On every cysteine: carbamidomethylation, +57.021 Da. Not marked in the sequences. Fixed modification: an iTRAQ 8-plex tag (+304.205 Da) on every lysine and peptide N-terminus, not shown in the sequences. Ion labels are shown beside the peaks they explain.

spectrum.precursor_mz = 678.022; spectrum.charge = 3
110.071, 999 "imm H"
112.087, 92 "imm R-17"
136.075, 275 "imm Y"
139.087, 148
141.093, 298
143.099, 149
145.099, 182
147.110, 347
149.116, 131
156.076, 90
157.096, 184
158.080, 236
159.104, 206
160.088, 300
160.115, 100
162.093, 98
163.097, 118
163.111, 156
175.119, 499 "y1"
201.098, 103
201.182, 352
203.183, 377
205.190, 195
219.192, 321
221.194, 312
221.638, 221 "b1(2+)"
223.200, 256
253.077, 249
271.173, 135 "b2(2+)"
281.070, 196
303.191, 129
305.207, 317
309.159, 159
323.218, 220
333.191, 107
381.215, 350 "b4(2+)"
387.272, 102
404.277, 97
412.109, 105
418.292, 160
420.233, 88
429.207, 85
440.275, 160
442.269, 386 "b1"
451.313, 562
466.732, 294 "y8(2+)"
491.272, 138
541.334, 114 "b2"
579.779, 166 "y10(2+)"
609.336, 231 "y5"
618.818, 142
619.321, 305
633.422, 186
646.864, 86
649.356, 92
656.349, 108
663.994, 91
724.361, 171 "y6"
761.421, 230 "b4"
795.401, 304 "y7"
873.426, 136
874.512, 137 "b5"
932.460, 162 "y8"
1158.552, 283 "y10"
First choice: HVYGIPEHADSFSLR (prob. 0.99)
PTMs: only the fixed ones
Explained intensity: 37%
Cleavages seen: 9 of 14
Precursor neutral mass: 2031.044 Da
Order taken from the database: Y3-G4, P6-E7, S11-L14

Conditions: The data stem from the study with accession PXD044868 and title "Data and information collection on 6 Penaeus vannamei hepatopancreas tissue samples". The sample derives from Penaeus vannamei. Recorded for this sample: material: hepatopancreas; treatment: white spot syndrome virus infection; time: 12 h post infection. The proteins underwent trypsin digestion. The peptides were measured on Q Exactive HF.